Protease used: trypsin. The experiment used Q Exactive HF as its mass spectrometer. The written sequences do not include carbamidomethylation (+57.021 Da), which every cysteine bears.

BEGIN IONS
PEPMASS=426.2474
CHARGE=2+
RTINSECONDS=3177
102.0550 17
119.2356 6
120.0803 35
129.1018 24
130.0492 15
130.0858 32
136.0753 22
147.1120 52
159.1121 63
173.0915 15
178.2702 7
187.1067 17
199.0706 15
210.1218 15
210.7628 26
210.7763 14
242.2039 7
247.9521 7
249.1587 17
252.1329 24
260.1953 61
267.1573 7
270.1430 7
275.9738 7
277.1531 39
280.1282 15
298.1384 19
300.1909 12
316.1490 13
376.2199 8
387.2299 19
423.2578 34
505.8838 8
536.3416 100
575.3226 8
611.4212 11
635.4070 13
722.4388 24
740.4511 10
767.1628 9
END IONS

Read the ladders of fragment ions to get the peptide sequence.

For precursor m/z 426.2474 and charge 2+: neutral mass 850.480 Da.

The y series goes from the C-terminus, and its starting value is water plus a proton (19.018):
y1 147.1120: +128.0942 = K
y2 260.1953: +113.0833 = L/I
y3 423.2578: +163.0625 = Y
y4 536.3416: +113.0838 = L/I
y5 635.4070: +99.0654 = V
y6 722.4388: +87.0318 = S
Difference between MH+ and the last y ion: 129.05 = perhaps E

b series, N-terminal end first, starting from the mass of a proton (1.007):
b1 130.0492: +129.0419 = perhaps E
b3 316.1490: +186.0998 = a gap that fits S + V (order open)

These steps get as far as <129.0419>SVLYLK, leaving the gaps open. Any L could be I.

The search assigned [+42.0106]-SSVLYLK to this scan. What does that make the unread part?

Gap 129.0419 -> [+42.0106]-S (129.043)
Calculated mass 850.480 Da; observed 850.480 Da.

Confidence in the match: near certain
Ions assigned:
a1 102.0550
y1-18 129.1018
b1 130.0492
y1-17 130.0858
Imm-Y 136.0753
y1 147.1120
internal SV-28 159.1121
internal SV 187.1067
b2-18 199.0706
internal LY-28 249.1587
y2 260.1953
internal LY 277.1531
b3-18 298.1384
internal SVL 300.1909
b3 316.1490
internal VLY 376.2199
y3 423.2578
y4 536.3416
y5 635.4070
y6 722.4388